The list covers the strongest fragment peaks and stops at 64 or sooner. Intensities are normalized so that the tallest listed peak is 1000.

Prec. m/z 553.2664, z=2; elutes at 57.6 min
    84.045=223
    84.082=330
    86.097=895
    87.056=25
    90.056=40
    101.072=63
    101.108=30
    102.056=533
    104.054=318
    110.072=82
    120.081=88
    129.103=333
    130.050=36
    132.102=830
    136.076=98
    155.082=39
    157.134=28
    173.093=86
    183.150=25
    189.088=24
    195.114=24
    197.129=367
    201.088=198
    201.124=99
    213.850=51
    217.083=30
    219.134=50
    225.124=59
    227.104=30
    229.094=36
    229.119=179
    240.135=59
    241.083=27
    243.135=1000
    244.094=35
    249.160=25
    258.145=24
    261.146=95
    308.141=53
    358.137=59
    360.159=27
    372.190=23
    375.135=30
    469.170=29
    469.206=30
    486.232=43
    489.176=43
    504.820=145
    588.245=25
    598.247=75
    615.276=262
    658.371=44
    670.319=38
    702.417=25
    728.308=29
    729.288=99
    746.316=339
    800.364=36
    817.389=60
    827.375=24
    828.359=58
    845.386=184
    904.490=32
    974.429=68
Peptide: KENNEMVEL, probability 0.99
Formula: C45H76N12O18S
Calculated monoisotopic mass: 1104.5121 Da
Precursor mass error: +5.5 ppm
Share of listed intensity explained: 74%
Backbone bonds with an ion: 7 of 8
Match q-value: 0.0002
From protein: Protein bicaudal D homolog 1 (BICD1, Q96G01)
Protein positions: 141-149
Species: Homo sapiens
Ion assignments: y2-H2O = 243.135; immonium L/I = 86.097; y1 = 132.102; immonium E = 102.056; b6 = 746.316; immonium K-NH3 = 84.082; immonium M = 104.054; b5 = 615.276; immonium E-H2O = 84.045; b7 = 845.386; int. VE = 229.119; b6-NH3 = 729.288; int. VE-CO = 201.124; y2 = 261.146; b5-NH3 = 598.247; b8 = 974.429; a7 = 817.389; int. ENN = 358.137; b2-H2O = 240.135; b7-NH3 = 828.359; b5++ = 308.141; b4 = 486.232; int. NNEM = 489.176; int. NN = 229.094; int. EN = 244.094; int. NEM = 375.135; a1 = 101.108; b4-NH3 = 469.206; b6-H2O = 728.308; int. EMV = 360.159; immonium N = 87.056; b2 = 258.145; b7-H2O = 827.375; b3 = 372.190

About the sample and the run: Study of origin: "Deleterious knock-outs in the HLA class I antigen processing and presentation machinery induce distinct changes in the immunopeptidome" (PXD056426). The sample originates from Homo sapiens. Recorded for this sample: strain: HAP1; material: cultured cells; extract: HLA class I immunopeptides (W6/32 immunoprecipitation). Undigested sample; no protease applied. Instrument: Q Exactive HF; fragmentation: HCD.